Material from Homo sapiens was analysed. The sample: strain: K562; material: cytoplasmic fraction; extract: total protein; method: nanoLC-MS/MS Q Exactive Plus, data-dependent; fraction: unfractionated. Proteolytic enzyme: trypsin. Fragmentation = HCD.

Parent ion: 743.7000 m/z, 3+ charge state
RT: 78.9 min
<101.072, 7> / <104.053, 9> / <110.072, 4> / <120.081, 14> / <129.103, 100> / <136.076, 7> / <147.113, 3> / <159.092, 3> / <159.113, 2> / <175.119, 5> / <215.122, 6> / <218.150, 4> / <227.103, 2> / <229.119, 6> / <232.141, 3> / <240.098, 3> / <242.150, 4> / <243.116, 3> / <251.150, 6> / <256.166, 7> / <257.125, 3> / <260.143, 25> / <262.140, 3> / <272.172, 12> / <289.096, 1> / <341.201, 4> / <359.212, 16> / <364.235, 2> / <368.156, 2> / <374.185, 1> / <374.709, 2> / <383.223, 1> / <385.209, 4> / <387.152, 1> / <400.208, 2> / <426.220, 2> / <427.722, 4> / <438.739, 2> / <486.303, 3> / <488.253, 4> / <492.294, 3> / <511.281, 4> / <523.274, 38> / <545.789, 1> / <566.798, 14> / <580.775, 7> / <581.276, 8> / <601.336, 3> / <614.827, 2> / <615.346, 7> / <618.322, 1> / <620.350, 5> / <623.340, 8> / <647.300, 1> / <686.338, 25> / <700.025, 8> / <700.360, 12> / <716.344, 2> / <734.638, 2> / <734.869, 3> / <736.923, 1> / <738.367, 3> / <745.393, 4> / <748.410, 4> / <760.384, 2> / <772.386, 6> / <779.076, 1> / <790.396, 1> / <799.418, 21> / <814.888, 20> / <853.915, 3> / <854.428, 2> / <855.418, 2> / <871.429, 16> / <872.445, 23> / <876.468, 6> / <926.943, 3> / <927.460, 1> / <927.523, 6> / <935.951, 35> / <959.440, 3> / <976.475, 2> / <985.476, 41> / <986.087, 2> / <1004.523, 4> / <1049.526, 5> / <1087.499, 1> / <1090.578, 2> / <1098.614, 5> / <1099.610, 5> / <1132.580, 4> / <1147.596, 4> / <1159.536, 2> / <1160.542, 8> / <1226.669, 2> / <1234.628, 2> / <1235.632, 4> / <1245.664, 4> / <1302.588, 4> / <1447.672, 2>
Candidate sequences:
1. MKVELC(+57.02)SFSGYKIYPGHGR, fairly high
PTMs: carbamidomethylation on C6; Theoretical neutral mass: 2228.0871 Da; Matched intensity: 52%; Bond coverage: 16 of 18; Protein: Large ribosomal subunit protein eL24 (RPL24, P83731); Residues: 1-19
Peaks accounted for: 104.053 [Imm-M], 110.072 [Imm-H], 120.081 [Imm-F], 136.076 [Imm-Y], 175.119 [y1], 229.119 [VE internal], 232.141 [y2], 243.116 [b2-NH3], 260.143 [b2], 262.140 [y5²⁺], 341.201 [b3-H2O], 359.212 [b3], 400.208 [y7²⁺], 426.220 [y4], 488.253 [b4], 523.274 [y5], 545.789 [y9²⁺], 601.336 [b5], 686.338 [y6], 700.025 [y18³⁺], 700.360 [y18³⁺ 13C], 734.869 [y13²⁺], 772.386 [b13²⁺], 799.418 [y7], 814.888 [y14²⁺], 853.915 [b14²⁺], 871.429 [y15²⁺], 926.943 [y16-H2O²⁺], 927.523 [y8], 935.951 [y16²⁺], 976.475 [y17-H2O²⁺], 985.476 [y17²⁺], 1049.526 [y18²⁺], 1090.578 [y9], 1147.596 [y10], 1234.628 [y11], 1302.588 [b11]